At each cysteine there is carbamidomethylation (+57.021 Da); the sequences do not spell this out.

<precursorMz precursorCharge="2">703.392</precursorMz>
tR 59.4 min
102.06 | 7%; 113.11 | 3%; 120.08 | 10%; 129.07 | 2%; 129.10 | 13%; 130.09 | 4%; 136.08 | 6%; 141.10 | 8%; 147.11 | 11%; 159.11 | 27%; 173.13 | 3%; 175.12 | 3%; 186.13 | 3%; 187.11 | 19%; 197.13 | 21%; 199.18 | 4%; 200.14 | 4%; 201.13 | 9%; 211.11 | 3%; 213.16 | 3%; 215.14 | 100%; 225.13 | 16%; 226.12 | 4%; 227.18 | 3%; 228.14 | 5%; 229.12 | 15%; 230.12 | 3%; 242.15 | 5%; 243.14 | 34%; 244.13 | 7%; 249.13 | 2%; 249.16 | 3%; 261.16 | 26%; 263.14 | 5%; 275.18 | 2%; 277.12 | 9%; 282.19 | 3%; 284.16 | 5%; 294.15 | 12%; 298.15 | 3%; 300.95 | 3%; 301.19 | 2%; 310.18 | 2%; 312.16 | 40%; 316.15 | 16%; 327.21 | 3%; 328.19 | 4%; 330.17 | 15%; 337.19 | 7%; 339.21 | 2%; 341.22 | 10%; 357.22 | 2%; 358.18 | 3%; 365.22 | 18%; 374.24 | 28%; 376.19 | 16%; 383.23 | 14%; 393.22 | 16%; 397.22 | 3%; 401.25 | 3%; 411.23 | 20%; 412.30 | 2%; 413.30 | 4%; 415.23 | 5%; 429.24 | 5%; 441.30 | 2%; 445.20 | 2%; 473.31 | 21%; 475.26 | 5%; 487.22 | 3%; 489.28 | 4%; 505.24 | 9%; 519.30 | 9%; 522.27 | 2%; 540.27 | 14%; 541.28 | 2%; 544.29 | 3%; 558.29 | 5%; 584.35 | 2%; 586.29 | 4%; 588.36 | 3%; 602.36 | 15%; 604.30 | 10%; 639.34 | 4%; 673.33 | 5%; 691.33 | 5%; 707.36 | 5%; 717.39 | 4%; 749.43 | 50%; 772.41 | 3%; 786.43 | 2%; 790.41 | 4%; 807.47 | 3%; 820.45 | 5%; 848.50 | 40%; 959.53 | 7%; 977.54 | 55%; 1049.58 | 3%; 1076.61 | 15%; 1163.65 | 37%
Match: ELSVEVFEVLNK, probability 0.99
PTMs: none | Chemical formula: C64H104N14O21 | Calculated monoisotopic mass: 1404.7500 Da | Residues the ladder does not order: E1-L2
Peak annotations: y1 at 147.11, y2 at 261.16, y3 at 374.24, y4 at 473.31, y5 at 602.36, y6 at 749.43, y7 at 848.50, y8 at 977.54, y8++ at 489.28, y9 at 1076.61, y10 at 1163.65, b2 at 243.14, b3 at 330.17, b4 at 429.24, b5 at 558.29, y1-H2O at 129.10, y1-NH3 at 130.09, y2-NH3 at 244.13, y3-NH3 at 357.22, y5-H2O at 584.35, y8-H2O at 959.53, b2-H2O at 225.13, b3-H2O at 312.16, b4-H2O at 411.23, b5-H2O at 540.27, b6-H2O at 639.34, a1 at 102.06, a2 at 215.14, a4 at 401.25, int. SV-CO at 159.11, int. LS-CO at 173.13, int. SV at 187.11, int. LN-CO at 200.14, int. LS at 201.13, int. VE-H2O at 211.11, int. VL at 213.16, int. LN at 228.14, int. VE at 229.12, int. FE-CO at 249.13, int. FE at 277.12, int. SVE-H2O at 298.15, int. VEV-H2O at 310.18, int. SVE at 316.15, int. VLN at 327.21, int. VEV at 328.19, int. EVF at 376.19, int. SVEV at 415.23, int. VEVF at 475.26, int. EVFE at 505.24, imm. F at 120.08

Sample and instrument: Sample details: material: bacterial cells; medium: meat simulation medium; time: exponential growth phase. Digestion enzyme: trypsin. Run on Q Exactive HF-X, fragmented with HCD.